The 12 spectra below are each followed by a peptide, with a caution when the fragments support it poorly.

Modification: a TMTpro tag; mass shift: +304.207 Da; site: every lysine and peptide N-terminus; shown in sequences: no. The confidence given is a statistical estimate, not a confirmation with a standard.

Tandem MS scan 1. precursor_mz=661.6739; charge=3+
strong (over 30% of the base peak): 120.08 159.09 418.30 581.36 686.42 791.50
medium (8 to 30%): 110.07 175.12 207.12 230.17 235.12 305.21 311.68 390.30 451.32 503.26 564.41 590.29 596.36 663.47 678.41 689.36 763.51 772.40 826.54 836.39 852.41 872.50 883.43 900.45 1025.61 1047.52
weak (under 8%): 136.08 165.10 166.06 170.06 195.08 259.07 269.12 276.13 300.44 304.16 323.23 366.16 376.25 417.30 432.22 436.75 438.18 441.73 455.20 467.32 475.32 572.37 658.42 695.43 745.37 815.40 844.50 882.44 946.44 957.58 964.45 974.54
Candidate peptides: {"IPGNWFQM(ox)VSAQER": 0.99}
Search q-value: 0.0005
Matched peaks: 175.12: y1 | 304.16: y2 | 432.22: y3 | 503.26: y4 | 590.29: y5 | 689.36: y6 | 836.39: y7 | 964.45: y8 | 418.30: b1 | 572.37: b3 | 686.42: b4 | 872.50: b5 | 772.40: y7-64 | 900.45: y8-64 | 946.44: y8-18 | 1047.52: y9-64 | 390.30: a1 | 658.42: a4 | 844.50: a5 | 269.12: internal PGN | 276.13: internal FQ | 455.20: internal PGNW | 120.08: immonium F | 159.09: immonium W | 305.21: tag ion

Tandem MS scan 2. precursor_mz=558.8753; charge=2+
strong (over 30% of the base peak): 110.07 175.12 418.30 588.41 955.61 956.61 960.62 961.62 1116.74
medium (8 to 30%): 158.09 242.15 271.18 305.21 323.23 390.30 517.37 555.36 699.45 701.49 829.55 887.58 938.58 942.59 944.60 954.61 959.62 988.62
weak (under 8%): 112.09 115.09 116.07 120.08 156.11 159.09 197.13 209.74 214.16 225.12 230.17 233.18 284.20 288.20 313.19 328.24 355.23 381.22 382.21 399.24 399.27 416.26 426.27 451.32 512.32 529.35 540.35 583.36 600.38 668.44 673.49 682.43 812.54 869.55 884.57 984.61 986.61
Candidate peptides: {"LVALQLR": 0.90}
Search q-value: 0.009
Matched peaks: 175.12: y1 | 288.20: y2 | 416.26: y3 | 529.35: y4 | 600.38: y5 | 699.45: y6 | 418.30: b1 | 517.37: b2 | 588.41: b3 | 701.49: b4 | 829.55: b5 | 158.09: y1-17 | 271.18: y2-17 | 399.24: y3-17 | 512.32: y4-17 | 583.36: y5-17 | 682.43: y6-17 | 390.30: a1 | 673.49: a4 | 1116.74: precursor | 284.20: internal VAL | 313.19: internal ALQ | 355.23: internal LQL | 426.27: internal ALQL | 112.09: immonium R-17 | 305.21: tag ion

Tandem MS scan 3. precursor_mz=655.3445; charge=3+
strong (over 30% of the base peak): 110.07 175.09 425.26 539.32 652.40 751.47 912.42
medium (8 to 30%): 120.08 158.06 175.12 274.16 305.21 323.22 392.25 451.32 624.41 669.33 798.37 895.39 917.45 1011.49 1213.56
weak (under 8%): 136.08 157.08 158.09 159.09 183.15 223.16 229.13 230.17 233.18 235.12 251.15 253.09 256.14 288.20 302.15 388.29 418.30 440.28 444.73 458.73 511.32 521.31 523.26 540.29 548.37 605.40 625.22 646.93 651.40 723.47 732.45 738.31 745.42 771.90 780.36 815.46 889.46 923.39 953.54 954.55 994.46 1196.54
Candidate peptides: no reliable match

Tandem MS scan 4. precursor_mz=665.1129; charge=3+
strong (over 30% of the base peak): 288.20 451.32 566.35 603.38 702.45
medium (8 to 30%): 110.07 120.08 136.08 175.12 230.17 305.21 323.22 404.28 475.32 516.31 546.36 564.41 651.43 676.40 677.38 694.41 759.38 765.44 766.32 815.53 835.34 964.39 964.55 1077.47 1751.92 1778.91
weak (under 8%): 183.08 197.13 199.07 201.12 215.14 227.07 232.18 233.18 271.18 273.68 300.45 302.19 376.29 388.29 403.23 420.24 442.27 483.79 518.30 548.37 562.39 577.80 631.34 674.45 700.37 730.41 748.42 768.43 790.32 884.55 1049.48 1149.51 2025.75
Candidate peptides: unidentified

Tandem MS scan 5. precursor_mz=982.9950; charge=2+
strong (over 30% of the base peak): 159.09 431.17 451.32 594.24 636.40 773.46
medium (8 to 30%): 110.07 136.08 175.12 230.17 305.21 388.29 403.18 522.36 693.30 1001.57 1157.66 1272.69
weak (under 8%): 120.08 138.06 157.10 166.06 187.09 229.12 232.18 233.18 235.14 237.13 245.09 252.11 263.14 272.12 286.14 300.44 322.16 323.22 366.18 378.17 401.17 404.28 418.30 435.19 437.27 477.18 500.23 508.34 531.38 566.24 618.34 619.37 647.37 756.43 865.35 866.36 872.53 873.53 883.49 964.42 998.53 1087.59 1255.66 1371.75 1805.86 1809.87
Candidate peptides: none found

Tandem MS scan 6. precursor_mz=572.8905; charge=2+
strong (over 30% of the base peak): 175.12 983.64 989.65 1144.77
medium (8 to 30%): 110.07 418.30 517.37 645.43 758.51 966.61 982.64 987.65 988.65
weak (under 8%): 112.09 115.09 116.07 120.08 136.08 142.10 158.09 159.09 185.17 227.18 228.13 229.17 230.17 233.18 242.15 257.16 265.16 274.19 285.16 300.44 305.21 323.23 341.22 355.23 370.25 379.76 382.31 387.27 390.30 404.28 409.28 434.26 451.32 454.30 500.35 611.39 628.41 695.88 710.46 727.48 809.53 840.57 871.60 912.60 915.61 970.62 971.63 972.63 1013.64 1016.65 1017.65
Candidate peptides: {"LVQLLVR": 0.90}
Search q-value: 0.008
Matched peaks: 175.12: y1 | 274.19: y2 | 387.27: y3 | 500.35: y4 | 628.41: y5 | 727.48: y6 | 418.30: b1 | 517.37: b2 | 645.43: b3 | 758.51: b4 | 871.60: b5 | 158.09: y1-17 | 257.16: y2-17 | 370.25: y3-17 | 611.39: y5-17 | 710.46: y6-17 | 390.30: a1 | 1144.77: precursor | 341.22: internal VQL | 355.23: internal QLL | 454.30: internal VQLL | 112.09: immonium R-17 | 305.21: tag ion

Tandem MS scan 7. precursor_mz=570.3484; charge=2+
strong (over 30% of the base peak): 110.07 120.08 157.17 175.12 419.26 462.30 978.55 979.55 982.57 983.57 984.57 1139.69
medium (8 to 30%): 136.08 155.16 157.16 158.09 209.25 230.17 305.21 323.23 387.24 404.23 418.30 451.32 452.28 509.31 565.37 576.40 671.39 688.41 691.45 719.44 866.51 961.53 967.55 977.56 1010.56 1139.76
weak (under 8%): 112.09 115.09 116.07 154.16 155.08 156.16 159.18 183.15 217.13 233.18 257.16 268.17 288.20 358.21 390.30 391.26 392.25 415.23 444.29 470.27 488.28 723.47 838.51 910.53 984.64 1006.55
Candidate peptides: {"FGPLFVR": 0.70}
Matched peaks: 175.12: y1 | 688.41: y6 | 452.28: b1 | 509.31: b2 | 719.44: b4 | 866.51: b5 | 158.09: y1-17 | 257.16: y2-17 | 404.23: y3-17 | 671.39: y6-17 | 691.45: a4 | 838.51: a5 | 1139.69: precursor | 112.09: immonium R-17 | 120.08: immonium F | 305.21: tag ion

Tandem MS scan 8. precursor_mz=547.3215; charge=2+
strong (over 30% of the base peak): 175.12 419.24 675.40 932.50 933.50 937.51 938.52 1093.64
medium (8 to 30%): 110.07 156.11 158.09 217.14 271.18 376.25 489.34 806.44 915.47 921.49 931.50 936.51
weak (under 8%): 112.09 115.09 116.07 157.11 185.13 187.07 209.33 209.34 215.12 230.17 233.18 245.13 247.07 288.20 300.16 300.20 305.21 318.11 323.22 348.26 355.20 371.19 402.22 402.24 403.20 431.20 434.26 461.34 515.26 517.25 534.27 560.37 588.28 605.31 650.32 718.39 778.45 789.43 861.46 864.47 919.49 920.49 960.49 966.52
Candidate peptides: {"AIADMLR": 0.90}
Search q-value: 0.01
Matched peaks: 175.12: y1 | 288.20: y2 | 419.24: y3 | 534.27: y4 | 605.31: y5 | 718.39: y6 | 376.25: b1 | 489.34: b2 | 560.37: b3 | 675.40: b4 | 806.44: b5 | 157.11: y1-18 | 158.09: y1-17 | 271.18: y2-17 | 402.22: y3-17 | 517.25: y4-17 | 588.28: y5-17 | 348.26: a1 | 461.34: a2 | 778.45: a5 | 1093.64: precursor | 185.13: internal IA | 187.07: internal AD | 217.14: internal ML-28 | 245.13: internal ML | 247.07: internal DM | 300.16: internal IAD | 318.11: internal ADM | 431.20: internal IADM | 112.09: immonium R-17 | 305.21: tag ion

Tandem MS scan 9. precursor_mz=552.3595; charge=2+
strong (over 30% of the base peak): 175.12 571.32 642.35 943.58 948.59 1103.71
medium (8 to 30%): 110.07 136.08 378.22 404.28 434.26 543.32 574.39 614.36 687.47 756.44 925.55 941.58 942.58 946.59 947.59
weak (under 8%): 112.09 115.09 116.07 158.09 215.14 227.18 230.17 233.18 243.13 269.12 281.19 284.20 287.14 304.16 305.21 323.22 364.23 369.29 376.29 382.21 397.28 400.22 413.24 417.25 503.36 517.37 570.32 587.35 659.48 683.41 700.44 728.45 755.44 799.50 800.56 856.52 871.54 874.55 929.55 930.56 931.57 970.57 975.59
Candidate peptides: {"VLGLLER": 0.85}
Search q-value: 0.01
Matched peaks: 175.12: y1 | 304.16: y2 | 417.25: y3 | 587.35: y5 | 700.44: y6 | 404.28: b1 | 517.37: b2 | 574.39: b3 | 687.47: b4 | 800.56: b5 | 158.09: y1-17 | 287.14: y2-17 | 400.22: y3-17 | 570.32: y5-17 | 683.41: y6-17 | 376.29: a1 | 659.48: a4 | 1103.71: precursor | 112.09: immonium R-17 | 305.21: tag ion

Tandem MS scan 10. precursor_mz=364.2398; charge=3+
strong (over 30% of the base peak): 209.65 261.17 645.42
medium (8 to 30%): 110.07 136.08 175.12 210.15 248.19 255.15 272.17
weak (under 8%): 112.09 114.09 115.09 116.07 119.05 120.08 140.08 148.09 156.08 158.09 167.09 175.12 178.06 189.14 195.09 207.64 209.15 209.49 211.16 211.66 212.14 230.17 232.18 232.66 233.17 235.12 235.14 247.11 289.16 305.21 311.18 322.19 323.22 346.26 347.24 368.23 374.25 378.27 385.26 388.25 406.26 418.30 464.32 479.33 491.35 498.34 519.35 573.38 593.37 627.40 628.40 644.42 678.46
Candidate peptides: no reliable match

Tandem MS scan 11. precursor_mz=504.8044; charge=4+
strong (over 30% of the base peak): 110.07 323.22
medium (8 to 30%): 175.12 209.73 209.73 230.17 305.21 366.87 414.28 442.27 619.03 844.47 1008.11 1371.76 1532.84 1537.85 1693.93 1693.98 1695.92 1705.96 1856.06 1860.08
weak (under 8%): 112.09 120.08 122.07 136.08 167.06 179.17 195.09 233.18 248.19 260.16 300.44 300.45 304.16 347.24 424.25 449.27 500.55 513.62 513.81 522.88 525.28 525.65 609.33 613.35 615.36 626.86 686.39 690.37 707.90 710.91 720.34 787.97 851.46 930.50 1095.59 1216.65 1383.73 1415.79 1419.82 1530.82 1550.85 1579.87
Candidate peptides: no confident match

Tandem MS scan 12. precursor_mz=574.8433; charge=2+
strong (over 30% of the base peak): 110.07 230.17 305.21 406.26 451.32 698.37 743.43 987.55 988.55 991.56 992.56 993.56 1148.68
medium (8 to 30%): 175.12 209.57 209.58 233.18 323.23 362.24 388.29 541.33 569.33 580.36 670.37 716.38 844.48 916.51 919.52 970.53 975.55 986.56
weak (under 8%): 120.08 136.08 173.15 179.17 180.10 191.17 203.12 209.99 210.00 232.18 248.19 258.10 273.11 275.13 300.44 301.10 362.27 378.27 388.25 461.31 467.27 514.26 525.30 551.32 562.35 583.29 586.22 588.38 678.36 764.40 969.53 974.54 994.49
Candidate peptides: no reliable match

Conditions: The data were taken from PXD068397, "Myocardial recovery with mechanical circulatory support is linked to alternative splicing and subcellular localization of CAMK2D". Derived from Homo sapiens. Proteolysis was carried out with trypsin. The spectra were recorded on Q Exactive HF-X. Charge deconvolution was applied to those fragments whose charge was readable.